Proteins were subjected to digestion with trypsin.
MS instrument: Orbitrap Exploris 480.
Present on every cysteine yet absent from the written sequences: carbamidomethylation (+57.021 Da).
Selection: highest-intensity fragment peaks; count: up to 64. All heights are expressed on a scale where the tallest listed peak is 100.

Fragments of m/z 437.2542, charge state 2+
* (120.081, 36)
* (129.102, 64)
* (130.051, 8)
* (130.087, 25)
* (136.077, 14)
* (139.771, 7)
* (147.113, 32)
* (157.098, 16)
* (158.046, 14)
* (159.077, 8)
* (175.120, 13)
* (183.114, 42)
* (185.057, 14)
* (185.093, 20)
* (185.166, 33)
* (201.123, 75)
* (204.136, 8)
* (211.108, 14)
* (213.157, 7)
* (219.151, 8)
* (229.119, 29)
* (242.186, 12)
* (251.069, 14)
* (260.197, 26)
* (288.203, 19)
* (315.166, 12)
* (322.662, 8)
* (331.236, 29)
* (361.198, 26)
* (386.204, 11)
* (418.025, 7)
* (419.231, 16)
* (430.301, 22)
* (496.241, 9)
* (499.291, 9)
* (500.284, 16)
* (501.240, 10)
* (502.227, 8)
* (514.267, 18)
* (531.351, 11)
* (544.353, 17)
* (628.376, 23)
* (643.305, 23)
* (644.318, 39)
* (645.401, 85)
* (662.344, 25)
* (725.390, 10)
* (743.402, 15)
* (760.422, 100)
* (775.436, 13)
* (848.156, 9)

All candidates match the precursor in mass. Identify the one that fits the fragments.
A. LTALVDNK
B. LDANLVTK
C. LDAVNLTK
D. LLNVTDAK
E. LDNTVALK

Answer: E

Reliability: 99%
Ions assigned: y1-H2O at 129.10 | y1-NH3 at 130.09 | y1 at 147.11 | a2 at 201.12 | b2-H2O at 211.11 | b2 at 229.12 | y2-H2O at 242.19 | y2 at 260.20 | a3 at 315.17 | y3 at 331.24 | int(NTVA) at 386.20 | y4 at 430.30 | y5 at 531.35 | y6-NH3 at 628.38 | y6 at 645.40 | y7-NH3 at 743.40 | y7 at 760.42